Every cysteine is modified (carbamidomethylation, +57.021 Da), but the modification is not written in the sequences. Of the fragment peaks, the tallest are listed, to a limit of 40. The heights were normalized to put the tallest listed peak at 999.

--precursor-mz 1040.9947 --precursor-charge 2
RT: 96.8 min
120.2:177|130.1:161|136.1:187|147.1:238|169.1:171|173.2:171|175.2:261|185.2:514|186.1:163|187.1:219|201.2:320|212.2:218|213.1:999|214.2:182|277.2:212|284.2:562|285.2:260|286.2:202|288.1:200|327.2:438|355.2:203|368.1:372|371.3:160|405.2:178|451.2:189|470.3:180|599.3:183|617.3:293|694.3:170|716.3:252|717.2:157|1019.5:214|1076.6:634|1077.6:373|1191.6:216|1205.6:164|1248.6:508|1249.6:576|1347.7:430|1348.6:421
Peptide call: EGFEATVVGDGPSALAEFER
Chance of being right: 90%
Could also be: none close
Chemical formula: C91H137N23O33
Calculated monoisotopic mass: 2079.9749 Da
Precursor mass error: -0.0 ppm
Explained intensity: 37%
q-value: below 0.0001
Residues whose order the peaks leave open: E1-G2, F3-V7, P12-E17, F18-E19
Fragment ions:
120.2:177 [immonium F]|130.1:161 [unknown]|136.1:187 [unknown]|147.1:238 [unknown]|169.1:171 [b2-18]|173.2:171 [unknown]|175.2:261 [y1]|185.2:514 [unknown]|186.1:163 [unknown]|187.1:219 [b2]|201.2:320 [unknown]|212.2:218 [unknown]|213.1:999 [unknown]|214.2:182 [unknown]|277.2:212 [unknown]|284.2:562 [unknown]|285.2:260 [unknown]|286.2:202 [unknown]|288.1:200 [unknown]|327.2:438 [unknown]|355.2:203 [unknown]|368.1:372 [unknown]|371.3:160 [unknown]|405.2:178 [unknown]|451.2:189 [y3]|470.3:180 [unknown]|599.3:183 [unknown]|617.3:293 [b6-18]|694.3:170 [unknown]|716.3:252 [b7-18]|717.2:157 [unknown]|1019.5:214 [y9]|1076.6:634 [y10]|1077.6:373 [y10 iso1]|1191.6:216 [y11]|1205.6:164 [unknown]|1248.6:508 [y12]|1249.6:576 [unknown]|1347.7:430 [y13]|1348.6:421 [y13 iso1]

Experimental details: Source organism: Mycolicibacterium smegmatis. Sample conditions: material: whole cells; medium: Middlebrook 7H9; time: mid-exponential phase (OD600 0.8); genotype: nagA deletion mutant. The peptides result from digestion with trypsin. Instrument = Orbitrap Fusion. MS2 resolution: low (0.5 m/z tolerance).